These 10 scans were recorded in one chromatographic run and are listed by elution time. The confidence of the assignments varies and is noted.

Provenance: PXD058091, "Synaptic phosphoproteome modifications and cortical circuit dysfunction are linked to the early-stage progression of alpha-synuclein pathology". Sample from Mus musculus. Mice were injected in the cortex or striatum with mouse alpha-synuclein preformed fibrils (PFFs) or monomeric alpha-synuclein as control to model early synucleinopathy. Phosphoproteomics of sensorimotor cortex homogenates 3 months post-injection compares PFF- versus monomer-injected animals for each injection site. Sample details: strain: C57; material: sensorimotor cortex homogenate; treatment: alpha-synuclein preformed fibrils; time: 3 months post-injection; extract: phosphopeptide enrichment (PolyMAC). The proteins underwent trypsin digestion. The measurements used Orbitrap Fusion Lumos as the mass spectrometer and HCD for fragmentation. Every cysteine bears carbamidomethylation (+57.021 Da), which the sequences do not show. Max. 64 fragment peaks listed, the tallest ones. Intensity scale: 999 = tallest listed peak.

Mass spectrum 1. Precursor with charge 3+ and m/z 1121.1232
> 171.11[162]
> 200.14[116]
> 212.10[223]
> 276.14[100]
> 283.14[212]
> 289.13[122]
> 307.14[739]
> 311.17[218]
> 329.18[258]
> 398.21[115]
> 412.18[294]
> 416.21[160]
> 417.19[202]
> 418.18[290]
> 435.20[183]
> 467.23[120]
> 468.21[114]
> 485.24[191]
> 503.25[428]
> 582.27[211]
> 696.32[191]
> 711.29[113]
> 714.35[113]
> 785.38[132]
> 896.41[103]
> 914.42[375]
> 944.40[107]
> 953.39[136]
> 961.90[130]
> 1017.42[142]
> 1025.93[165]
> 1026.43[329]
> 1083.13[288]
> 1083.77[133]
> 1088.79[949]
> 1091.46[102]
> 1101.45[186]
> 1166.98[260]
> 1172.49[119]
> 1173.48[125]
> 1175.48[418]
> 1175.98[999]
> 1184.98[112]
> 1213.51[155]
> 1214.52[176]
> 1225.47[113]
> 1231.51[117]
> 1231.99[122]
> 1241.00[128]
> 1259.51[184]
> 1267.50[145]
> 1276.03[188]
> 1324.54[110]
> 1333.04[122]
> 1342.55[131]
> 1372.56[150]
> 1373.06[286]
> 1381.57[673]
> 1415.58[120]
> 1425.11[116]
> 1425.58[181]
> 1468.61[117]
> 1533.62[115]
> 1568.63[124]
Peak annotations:
307.14  y2 +CK
435.20  y3 +Q
582.27  y4 +F
696.32  y5 +N
1101.45  y9
1172.49  y10 +A
1259.51  y11 +S
200.14  b2 +KA
329.18  b3 +E
416.21  b4 +S
503.25  b5 +S
714.35  b7 +PN
785.38  b8 +A
914.42  b9 +E
289.13  y2-H2O
417.19  y3-H2O
418.18  y3-NH3
1025.93  y18-H3PO4^2
1175.48  y21-H3PO4^2
311.17  b3-H2O
398.21  b4-H2O
485.24  b5-H2O
896.41  b9-H2O
212.10  internal PN
276.14  internal FQ
283.14  internal PNA
412.18  internal PNAE
1026.43  y18-H3PO4^2 iso1
1175.98  y21-H3PO4^2 iso1
Top candidate: KAESSPNAEPSDEGNS(ph)REHSAGSCTNFQCK
Certainty: 0.80
Competing matches: KAESSPNAEPSDEGNSREHS(ph)AGSCTNFQCK, probability 0.15

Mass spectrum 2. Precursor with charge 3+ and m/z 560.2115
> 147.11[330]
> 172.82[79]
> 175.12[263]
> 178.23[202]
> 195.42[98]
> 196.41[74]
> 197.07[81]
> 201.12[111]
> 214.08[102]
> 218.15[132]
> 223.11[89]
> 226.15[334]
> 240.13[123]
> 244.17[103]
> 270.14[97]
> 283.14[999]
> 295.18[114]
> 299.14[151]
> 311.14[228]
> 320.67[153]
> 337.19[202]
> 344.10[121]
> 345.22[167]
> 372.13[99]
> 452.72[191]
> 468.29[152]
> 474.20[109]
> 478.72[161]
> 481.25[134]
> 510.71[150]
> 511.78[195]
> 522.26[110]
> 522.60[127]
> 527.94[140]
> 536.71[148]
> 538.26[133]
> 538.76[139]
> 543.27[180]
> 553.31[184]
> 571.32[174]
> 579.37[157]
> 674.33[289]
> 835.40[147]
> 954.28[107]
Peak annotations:
147.11  y1 +K
218.15  y2 +A
553.31  y5 +PTH
320.67  y6^2 +S
311.14  b2 +FY
474.20  b3 +Y
201.12  y2-NH3
510.71  y10-H3PO4^2
283.14  a2
Top candidate: FYYSS(ph)GS(ph)SSPTHAK
Certainty: 0.20
Competing matches: FYYSS(ph)GSSS(ph)PTHAK, probability 0.15; FYYSSGS(ph)SS(ph)PTHAK, probability 0.15; FYYSSGSS(ph)S(ph)PTHAK, probability 0.15

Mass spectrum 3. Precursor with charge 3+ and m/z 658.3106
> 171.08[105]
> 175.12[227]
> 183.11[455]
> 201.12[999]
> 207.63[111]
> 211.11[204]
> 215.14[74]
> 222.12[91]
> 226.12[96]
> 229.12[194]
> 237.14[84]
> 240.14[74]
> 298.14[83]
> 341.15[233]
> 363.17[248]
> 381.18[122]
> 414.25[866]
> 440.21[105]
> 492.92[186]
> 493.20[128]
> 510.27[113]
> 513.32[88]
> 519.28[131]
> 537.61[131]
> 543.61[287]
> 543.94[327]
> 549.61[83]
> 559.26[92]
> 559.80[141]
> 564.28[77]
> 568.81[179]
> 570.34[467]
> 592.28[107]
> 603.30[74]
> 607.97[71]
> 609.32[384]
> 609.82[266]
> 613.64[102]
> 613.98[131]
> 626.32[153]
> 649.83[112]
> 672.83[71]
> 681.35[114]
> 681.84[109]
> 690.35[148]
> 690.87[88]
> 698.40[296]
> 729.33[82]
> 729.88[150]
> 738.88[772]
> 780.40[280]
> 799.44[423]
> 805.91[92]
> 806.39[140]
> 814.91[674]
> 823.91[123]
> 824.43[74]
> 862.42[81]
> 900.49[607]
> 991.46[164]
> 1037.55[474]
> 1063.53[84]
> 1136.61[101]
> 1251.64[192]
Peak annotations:
175.12  y1 +R
414.25  y4 +PAA
207.63  y4^2
513.32  y5 +V
570.34  y6 +G
698.40  y7 +Q
799.44  y8 +T
900.49  y9 +T
1037.55  y10 +H
519.28  y10^2
1136.61  y11 +V
568.81  y11^2
1251.64  y12 +D
626.32  y12^2
690.35  y13^2 +Q
738.88  y14^2 +P
229.12  b2 +EV
510.27  y10-H2O^2
559.80  y11-H2O^2
681.35  y13-H2O^2
681.84  y13-NH3^2
729.88  y14-H2O^2
780.40  y15-H3PO4^2
823.91  y16-H3PO4^2
211.11  b2-H2O
298.14  b3-H2O
201.12  a2
226.12  internal PQ
237.14  internal VH
240.14  internal PAA
341.15  internal PQD
440.21  internal PQDV
Top candidate: EVST(ph)PQDVHTTQGVPAAR
Certainty: 0.95

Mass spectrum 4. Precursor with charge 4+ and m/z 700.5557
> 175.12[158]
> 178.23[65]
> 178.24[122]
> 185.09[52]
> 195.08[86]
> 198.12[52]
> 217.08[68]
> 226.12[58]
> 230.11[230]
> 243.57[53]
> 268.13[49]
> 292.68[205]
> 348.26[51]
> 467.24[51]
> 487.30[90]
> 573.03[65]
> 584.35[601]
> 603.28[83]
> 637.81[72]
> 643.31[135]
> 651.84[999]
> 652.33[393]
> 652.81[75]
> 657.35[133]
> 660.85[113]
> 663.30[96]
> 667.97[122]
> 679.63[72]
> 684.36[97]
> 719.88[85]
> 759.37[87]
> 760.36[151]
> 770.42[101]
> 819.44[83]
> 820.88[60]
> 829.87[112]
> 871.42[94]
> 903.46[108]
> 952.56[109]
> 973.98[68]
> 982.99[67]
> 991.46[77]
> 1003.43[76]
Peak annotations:
175.12  y1 +R
487.30  y4 +SKP
584.35  y5 +P
292.68  y5^2
952.56  y9
684.36  y13^2
719.88  y14^2 +A
770.42  y15^2 +T
230.11  b2 +TQ
Top candidate: TQNSCM(ox)EES(ph)PTAGDKDGPTLPSKPR
Certainty: 0.65
Competing matches: TQNS(ph)CM(ox)EESPTAGDKDGPTLPSKPR, probability 0.20

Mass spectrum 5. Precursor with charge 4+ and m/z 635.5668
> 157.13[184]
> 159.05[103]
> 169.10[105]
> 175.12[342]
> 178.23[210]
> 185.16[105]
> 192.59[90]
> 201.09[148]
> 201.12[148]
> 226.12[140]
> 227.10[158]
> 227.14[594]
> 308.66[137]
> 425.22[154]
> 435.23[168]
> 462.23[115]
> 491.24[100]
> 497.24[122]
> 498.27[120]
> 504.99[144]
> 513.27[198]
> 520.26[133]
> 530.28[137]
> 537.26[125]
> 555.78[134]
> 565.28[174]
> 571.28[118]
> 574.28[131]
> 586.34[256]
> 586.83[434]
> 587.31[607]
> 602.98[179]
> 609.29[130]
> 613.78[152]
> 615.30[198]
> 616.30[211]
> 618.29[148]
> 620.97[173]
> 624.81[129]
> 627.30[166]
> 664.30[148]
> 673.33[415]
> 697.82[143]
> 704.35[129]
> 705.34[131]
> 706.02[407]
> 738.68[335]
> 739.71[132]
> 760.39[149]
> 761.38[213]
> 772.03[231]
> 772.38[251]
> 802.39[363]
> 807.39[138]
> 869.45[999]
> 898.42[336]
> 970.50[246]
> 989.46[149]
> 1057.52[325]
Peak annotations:
175.12  y1 +R
616.30  y5
308.66  y5^2
673.33  y6 +G
772.38  y7 +V
869.45  y8 +P
435.23  y8^2
970.50  y9 +T
1057.52  y10 +S
705.34  y14^2
802.39  y16^2 +PP
738.68  y21^3
227.14  b2 +(ac)-AL
520.26  y10-H2O^2
Top candidate: (ac)-ALVTVSRS(ph)PPASGHSTPVGPTQDR
Certainty: 0.35
Competing matches: (ac)-ALVT(ph)VSRSPPASGHSTPVGPTQDR, probability 0.30; (ac)-ALVTVS(ph)RSPPASGHSTPVGPTQDR, probability 0.20

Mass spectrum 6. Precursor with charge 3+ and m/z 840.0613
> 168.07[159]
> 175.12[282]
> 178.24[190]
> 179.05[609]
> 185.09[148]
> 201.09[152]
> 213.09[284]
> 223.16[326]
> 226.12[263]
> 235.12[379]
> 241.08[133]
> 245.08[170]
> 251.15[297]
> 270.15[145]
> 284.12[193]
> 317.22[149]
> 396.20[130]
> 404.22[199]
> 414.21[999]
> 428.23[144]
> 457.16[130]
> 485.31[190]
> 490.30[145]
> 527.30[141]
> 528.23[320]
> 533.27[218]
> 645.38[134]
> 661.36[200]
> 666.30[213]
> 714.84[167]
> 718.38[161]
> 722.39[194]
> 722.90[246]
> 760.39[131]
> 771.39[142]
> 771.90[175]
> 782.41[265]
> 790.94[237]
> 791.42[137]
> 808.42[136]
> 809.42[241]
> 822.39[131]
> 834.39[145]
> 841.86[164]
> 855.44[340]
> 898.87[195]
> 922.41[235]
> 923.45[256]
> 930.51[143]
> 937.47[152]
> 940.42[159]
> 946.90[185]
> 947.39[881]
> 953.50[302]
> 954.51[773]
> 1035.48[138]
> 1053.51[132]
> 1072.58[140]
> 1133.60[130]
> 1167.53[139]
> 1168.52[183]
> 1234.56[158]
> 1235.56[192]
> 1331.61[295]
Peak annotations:
317.22  y3 +GIK
718.38  y7
855.44  y8 +H
954.51  y9 +V
527.30  y10^2 +V
940.42  b9-H3PO4
834.39  parent-NH3^3
Top candidate: S(ph)SSSVHLMEPQTTVVHNATDGIK
Certainty: 0.50
Competing matches: SSSS(ph)VHLMEPQTTVVHNATDGIK, probability 0.15; SS(ph)SSVHLMEPQTTVVHNATDGIK, probability 0.10; SSS(ph)SVHLMEPQTTVVHNATDGIK, probability 0.10

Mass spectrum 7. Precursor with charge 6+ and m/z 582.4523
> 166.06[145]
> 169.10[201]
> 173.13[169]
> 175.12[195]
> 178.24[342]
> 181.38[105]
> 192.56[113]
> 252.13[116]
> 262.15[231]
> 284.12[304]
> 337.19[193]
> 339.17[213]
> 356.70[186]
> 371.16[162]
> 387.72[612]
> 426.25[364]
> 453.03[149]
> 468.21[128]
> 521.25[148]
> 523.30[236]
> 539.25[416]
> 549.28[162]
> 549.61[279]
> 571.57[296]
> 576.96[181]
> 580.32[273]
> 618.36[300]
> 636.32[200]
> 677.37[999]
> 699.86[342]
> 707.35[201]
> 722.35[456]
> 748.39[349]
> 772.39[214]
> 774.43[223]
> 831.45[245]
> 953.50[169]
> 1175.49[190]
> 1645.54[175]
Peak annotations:
175.12  y1 +R
426.25  y4 +PGP
523.30  y5 +P
262.15  y5^2
580.32  y6 +G
677.37  y7 +P
774.43  y8 +P
387.72  y8^2
831.45  y9 +G
699.86  y16^2
748.39  y17^2 +P
1175.49  b11
339.17  b3-H2O
169.10  internal PA
252.13  internal PPG
284.12  internal PAD
337.19  internal PPAA
371.16  internal PADS
468.21  internal PADSP
Top candidate: EQVVT(ph)PPAASDIPADSPAPAPPGPTGSAGPPGPPGPR
Certainty: 0.65
Competing matches: EQVVTPPAAS(ph)DIPADSPAPAPPGPTGSAGPPGPPGPR, probability 0.15; EQVVTPPAASDIPADS(ph)PAPAPPGPTGSAGPPGPPGPR, probability 0.10

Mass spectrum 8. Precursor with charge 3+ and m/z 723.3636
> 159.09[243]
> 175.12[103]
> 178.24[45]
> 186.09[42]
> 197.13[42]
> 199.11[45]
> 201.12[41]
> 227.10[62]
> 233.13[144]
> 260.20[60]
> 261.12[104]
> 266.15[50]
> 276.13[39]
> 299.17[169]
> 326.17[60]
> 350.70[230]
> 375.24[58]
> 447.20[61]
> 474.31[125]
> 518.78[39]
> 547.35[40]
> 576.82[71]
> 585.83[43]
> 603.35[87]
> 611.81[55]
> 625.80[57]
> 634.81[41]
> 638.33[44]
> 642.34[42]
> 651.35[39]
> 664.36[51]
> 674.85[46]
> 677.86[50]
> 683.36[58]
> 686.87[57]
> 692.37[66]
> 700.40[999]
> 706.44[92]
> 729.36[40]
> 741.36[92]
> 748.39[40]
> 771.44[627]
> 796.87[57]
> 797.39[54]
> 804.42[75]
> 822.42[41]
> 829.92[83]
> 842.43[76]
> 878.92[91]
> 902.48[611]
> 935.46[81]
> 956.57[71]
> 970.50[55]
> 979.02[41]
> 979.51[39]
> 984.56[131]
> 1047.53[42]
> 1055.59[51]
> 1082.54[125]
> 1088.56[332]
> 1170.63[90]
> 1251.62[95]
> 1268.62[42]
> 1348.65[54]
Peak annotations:
260.20  y2 +LK
547.35  y5 +LSS
741.36  y14^2
878.92  y16^2 +FQ
935.46  y17^2 +L
299.17  b3 +LGQ
692.37  y14-H3PO4^2
796.87  y15-NH3^2
829.92  y16-H3PO4^2
979.02  y19-H3PO4^2
518.78  b10-H2O^2
Top candidate: LGQLFQGPGRDS(ph)AVDLSSLK
Certainty: 0.75
Competing matches: LGQLFQGPGRDSAVDLSS(ph)LK, probability 0.05; LGQLFQGPGRDSAVDLS(ph)SLK, probability 0.05

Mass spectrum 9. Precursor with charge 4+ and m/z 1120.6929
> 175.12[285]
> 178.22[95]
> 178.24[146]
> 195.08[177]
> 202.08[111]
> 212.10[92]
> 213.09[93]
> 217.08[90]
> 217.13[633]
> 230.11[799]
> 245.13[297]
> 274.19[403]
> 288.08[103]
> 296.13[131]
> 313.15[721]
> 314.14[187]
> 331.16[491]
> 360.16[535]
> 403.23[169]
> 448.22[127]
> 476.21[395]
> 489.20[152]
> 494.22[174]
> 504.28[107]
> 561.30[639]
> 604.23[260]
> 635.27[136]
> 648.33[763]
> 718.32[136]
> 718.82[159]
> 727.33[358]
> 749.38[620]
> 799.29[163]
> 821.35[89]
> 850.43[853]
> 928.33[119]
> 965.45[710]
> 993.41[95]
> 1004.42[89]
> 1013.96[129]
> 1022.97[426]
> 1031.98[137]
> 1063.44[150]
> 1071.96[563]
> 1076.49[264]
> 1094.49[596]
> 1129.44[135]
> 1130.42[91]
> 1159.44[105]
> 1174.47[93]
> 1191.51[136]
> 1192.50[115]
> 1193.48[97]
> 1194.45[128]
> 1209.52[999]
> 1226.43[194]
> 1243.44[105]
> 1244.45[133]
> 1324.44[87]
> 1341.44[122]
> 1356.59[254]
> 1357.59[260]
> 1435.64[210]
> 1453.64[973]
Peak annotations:
175.12  y1 +R
274.19  y2 +V
403.23  y3 +E
504.28  y4 +T
561.30  y5 +G
648.33  y6 +S
749.38  y7 +T
850.43  y8 +T
965.45  y9 +D
1094.49  y10 +E
1209.52  y11 +D
1356.59  y12 +F
1453.64  y13 +P
727.33  y13^2
230.11  b2 +TQ
331.16  b3 +T
494.22  b4 +Y
1076.49  y10-H2O
1191.51  y11-H2O
1192.50  y11-NH3
1435.64  y13-H2O
718.32  y13-H2O^2
212.10  b2-H2O
213.09  b2-NH3
313.15  b3-H2O
476.21  b4-H2O
202.08  internal SN
217.08  internal TD
217.13  internal PF-CO
245.13  internal PF
360.16  internal PFD
489.20  internal PFDE
604.23  internal PFDED
635.27  internal PFSSTD
718.82  y13-H2O^2 iso1
1357.59  y12 iso1
Top candidate: TQTYPTDWS(ph)DDESNNPFSSTDANGDSNPFDEDTTSGTEVR
Certainty: 0.35
Competing matches: TQTYPTDWSDDES(ph)NNPFSSTDANGDSNPFDEDTTSGTEVR, probability 0.20; TQTYPTDWSDDESNNPFSS(ph)TDANGDSNPFDEDTTSGTEVR, probability 0.10; TQTYPTDWSDDESNNPFS(ph)STDANGDSNPFDEDTTSGTEVR, probability 0.10

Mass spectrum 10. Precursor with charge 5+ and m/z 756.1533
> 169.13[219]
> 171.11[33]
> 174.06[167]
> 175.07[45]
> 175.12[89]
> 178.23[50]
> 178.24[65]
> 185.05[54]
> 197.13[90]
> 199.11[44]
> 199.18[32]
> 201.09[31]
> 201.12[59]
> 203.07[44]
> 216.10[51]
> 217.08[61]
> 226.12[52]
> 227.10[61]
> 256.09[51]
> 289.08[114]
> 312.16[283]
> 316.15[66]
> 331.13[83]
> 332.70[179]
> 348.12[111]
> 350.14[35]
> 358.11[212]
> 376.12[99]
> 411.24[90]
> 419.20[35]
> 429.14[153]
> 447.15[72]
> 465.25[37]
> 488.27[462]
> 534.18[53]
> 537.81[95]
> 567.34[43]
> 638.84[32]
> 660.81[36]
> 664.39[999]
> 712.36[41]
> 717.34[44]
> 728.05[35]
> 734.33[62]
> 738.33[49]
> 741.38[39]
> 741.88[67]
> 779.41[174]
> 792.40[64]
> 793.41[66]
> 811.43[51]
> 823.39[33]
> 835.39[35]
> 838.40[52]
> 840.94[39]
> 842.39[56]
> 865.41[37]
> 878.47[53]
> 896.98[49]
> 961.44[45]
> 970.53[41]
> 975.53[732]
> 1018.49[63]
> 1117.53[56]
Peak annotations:
175.12  y1 +R
411.24  y3 +VH
567.34  y5 +GV
664.39  y6 +P
332.70  y6^2
779.41  y7 +D
878.47  y8 +V
975.53  y9 +P
488.27  y9^2
537.81  y10^2 +V
174.06  b1 +(ac)-M
289.08  b2 +D
376.12  b3 +S
447.15  b4 +A
534.18  b5 +S
358.11  b3-H2O
429.14  b4-H2O
348.12  a3
169.13  internal VP-CO
175.07  internal DS-CO
185.05  internal DS-H2O
197.13  internal VP
201.12  internal LS
203.07  internal DS
216.10  internal SQ
217.08  internal TD
312.16  internal DVP
316.15  internal LSD
331.13  internal SQD
Top candidate: (ac)-MDSASQDINLNS(ph)PNKGVLSDFMTDVPVDPGVVHR
Certainty: 0.60
Competing matches: (ac)-MDSASQDINLNSPNKGVLS(ph)DFMTDVPVDPGVVHR, probability 0.15; (ac)-MDSASQDINLNSPNKGVLSDFMT(ph)DVPVDPGVVHR, probability 0.10